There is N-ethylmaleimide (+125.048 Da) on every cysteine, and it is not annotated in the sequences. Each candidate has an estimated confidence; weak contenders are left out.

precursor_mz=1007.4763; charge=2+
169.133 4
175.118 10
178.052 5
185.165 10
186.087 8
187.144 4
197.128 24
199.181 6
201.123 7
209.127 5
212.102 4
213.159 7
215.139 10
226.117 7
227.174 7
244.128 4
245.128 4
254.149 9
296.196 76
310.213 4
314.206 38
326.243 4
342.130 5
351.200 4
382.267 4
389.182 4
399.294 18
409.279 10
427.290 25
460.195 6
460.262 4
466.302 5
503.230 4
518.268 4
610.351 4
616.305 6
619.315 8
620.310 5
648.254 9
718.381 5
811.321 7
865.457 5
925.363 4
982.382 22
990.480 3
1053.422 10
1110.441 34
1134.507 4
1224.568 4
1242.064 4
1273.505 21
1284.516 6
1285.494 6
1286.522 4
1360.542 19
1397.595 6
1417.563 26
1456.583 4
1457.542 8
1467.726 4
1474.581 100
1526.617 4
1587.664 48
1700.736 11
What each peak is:
ion	m/z
y1	175.12
y3	460.20
y5	648.25
y6	811.32
y7	925.36
y8	982.38
y9	1053.42
y10	1110.44
y11	1273.51
y12	1360.54
y13	1417.56
y14	1474.58
y15	1587.66
y16	1700.74
b2	215.14
b3	314.21
b4	427.29
y14-NH3	1457.54
b2-H2O	197.13
b3-H2O	296.20
b4-H2O	409.28
a2	187.14
a4	399.29
internal VI-CO	185.17
internal GAG	186.09
internal II-CO	199.18
internal TV	201.12
internal VI	213.16
internal II	227.17
internal VII	326.24
Hits:
- ITVIIGGSYGAGNYGMCGR | very high
Chemical formula: C87H136N24O27S2
Calculated monoisotopic mass: 2012.9448 Da
Explained intensity: 79%
Bonds covered: 15 of 18
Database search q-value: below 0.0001
Protein: Methylcrotonoyl-CoA carboxylase beta chain, mitochondrial (Mccc2, Q5XIT9)

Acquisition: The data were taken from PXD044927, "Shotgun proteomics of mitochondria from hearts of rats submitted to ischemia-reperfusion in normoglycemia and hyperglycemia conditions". Sample: Rattus norvegicus. Sample details: material: cardiac mitochondria; treatment: ex vivo ischemia-reperfusion; medium: hyperglycemic Krebs-Henseleit buffer. Digest: trypsin. MS instrument: Q Exactive HF.